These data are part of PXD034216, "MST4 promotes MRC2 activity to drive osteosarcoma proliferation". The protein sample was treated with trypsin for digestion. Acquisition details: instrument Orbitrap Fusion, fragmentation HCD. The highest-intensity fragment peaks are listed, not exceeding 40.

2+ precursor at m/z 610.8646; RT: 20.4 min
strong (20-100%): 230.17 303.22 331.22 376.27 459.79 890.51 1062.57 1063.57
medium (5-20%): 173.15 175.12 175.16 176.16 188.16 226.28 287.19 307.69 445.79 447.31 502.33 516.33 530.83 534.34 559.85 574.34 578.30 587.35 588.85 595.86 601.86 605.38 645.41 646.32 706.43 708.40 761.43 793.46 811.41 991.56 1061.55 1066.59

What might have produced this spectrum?
(+229.16)-TPSTASAK(+229.16)
Certainty: 99%
Alternative assignments: -

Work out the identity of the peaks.
ion	m/z
whole tag	230.17
a1	303.22
b1	331.22
y1	376.27
y2	447.31
y3-H2O	516.33
y3	534.34
parent-H2O(2+)	601.86
y4	605.38
y5	706.43
y6	793.46
y7	890.51

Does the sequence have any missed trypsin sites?
No missed sites.

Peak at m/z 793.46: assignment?
mz=793.46; ion=y6; description=the last 6 residues (STASAK), charge 1+